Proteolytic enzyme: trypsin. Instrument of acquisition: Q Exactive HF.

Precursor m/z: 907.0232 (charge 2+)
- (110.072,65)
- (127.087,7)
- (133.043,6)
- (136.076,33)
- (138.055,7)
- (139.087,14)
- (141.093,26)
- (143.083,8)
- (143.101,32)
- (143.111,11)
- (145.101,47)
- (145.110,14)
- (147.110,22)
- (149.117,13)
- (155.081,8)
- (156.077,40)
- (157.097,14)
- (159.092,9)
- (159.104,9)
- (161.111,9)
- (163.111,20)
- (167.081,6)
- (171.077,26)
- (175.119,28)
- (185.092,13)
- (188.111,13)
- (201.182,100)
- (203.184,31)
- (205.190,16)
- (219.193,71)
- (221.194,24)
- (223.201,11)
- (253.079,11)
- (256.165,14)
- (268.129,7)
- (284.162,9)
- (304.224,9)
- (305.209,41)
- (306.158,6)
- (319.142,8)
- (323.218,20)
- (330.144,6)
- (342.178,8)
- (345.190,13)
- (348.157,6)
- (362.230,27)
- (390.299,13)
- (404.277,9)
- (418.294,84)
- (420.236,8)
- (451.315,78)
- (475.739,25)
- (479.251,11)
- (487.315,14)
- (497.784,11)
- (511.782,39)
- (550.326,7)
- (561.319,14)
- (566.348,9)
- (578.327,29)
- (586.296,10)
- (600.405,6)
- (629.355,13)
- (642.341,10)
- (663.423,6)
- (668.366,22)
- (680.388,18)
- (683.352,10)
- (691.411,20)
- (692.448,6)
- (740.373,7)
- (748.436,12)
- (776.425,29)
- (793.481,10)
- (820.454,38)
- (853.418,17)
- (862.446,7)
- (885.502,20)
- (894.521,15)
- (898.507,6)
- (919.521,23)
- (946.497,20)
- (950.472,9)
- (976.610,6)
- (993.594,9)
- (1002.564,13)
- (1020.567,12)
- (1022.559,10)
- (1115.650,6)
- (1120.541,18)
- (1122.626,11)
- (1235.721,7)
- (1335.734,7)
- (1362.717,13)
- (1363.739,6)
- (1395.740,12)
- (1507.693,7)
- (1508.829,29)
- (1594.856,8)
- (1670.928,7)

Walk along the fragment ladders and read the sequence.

With m/z 907.0232 and charge 2+, the precursor has a neutral mass of 1812.032 Da.

y series from the C-terminal end, starting value H2O + H+ (19.018):
y1 451.315: +432.297 = K(+304.21)
y2 566.348: +115.033 = D
y3 680.388: +114.040 = N
y4 793.481: +113.093 = L/I
y5 894.521: +101.040 = T
y6 993.594: +99.073 = V
y7 1122.626: +129.032 = E
y8 1235.721: +113.095 = L/I
y9 1395.740: +160.019 = C(+57.02)
Step from the final y ion to the whole peptide (MH+): 417.30 = L/I with the terminal +304.21

b series, N-terminal end first, starting from the mass of a proton (1.007):
b1 418.294: +417.287 = L/I with the terminal +304.21
b2 578.327: +160.033 = C(+57.02)
b3 691.411: +113.084 = L/I
b4 820.454: +129.043 = E
b5 919.521: +99.067 = V
b6 1020.567: +101.046 = T
b(n) 1362.717: +342.150 = a gap of unknown composition
Whole peptide (MH+, less water) minus the last b ion: 432.31 = K(+304.21)

The matching peptide is [iTRAQ8plex]-LC[Carbamidomethyl]IEVTINDK[iTRAQ8plex]; 1812.028 Da is its calculated mass. The ladders do not distinguish L from I.

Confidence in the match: 0.99
Fragment assignments:
C(cam) immonium 133.043
a1 390.299
b1 418.294
y1 451.315
a2 550.326
y2 566.348
b2 578.327
a3 663.423
y3 680.388
b3 691.411
y4 793.481
b4 820.454
y5 894.521
parent-NH3(2+) 898.507
b5 919.521
y6 993.594
b6-H2O 1002.564
b6 1020.567
b7-H2O 1115.650
y7 1122.626
y8 1235.721
b9 1362.717
y9 1395.740